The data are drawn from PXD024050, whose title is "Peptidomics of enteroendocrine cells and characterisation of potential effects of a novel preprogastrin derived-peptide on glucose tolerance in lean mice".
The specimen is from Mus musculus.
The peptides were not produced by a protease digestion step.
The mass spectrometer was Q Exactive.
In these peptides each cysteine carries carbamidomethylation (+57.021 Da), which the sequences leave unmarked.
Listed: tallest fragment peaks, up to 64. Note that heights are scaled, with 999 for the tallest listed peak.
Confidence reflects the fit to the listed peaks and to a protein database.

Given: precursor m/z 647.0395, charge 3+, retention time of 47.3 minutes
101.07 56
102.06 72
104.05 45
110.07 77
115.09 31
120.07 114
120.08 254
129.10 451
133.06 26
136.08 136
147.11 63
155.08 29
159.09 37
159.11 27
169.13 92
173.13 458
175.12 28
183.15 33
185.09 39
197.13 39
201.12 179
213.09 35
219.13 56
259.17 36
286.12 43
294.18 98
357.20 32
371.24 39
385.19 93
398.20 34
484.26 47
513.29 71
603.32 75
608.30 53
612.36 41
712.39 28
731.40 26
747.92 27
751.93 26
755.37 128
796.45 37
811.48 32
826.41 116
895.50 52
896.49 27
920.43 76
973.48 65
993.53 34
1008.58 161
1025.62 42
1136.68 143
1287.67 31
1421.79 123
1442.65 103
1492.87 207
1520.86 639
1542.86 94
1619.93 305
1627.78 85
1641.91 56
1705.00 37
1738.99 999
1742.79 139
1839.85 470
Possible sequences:
1. TVPVGRVETGVLKPGMVVT, 90%
Modifications: none
Precursor mass error: -0.3 ppm
Backbone bonds with an ion: 7 of 18
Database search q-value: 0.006
Protein match: Elongation factor 1-alpha 1 (Eef1a1, P10126)
Protein positions: 261-279
Taxon: Mus musculus
Measured neutral mass: 1938.097 Da
Fragment ions:
ion	m/z
y1-H2O+	102.06
imm. M	104.05
y1+	120.07
a2+	173.13
b2+	201.12
y2+	219.13
internal-PGM	286.12
internal-PGMV	385.19
internal-PGMVV	484.26
y6+	603.32
y7+	731.40
y15+	1542.86
y16+	1641.91
y17+	1738.99